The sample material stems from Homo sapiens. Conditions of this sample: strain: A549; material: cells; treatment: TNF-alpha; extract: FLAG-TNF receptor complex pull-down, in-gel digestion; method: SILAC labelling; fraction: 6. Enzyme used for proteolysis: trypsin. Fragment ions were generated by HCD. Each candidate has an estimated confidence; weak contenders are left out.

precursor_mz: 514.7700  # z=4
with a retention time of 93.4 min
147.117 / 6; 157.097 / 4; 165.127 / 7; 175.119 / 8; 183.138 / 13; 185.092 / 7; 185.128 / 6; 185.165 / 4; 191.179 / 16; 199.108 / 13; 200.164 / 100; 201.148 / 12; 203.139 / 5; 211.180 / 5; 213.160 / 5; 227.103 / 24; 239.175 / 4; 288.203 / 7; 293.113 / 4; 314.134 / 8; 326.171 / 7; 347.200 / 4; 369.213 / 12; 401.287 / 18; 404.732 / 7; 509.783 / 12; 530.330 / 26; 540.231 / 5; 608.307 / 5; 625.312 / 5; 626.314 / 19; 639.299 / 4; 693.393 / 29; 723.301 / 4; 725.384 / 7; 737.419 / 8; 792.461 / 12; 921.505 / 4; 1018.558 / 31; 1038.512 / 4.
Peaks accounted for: 175.119 -> y1, 288.203 -> y2, 401.287 -> y3, 201.148 -> y3²⁺, 530.330 -> y4, 693.393 -> y5, 347.200 -> y5²⁺, 792.461 -> y6, 921.505 -> y7, 1018.558 -> y8, 509.783 -> y8²⁺, 626.314 -> b6, 725.384 -> b7, 1038.512 -> b10, 608.307 -> b6-H2O, 157.097 -> internal-SP-CO, 185.092 -> internal-SP, 185.165 -> internal-LV-CO, 199.108 -> internal-PT, 213.160 -> internal-LV, 227.103 -> internal-PE, 293.113 -> internal-YE, 314.134 -> internal-SPE, 326.171 -> internal-PEV
Best candidate: GPTEQLVSPEPEVYEILR (prob. 99%)
Mods: none | Elemental formula: C92H146N22O31 | Theoretical neutral mass: 2055.0524 Da | Bonds covered: 10 of 17 | Source protein: Protein phosphatase 1B (PPM1B, O75688) | Species: Homo sapiens | Neutral mass: 2055.051 Da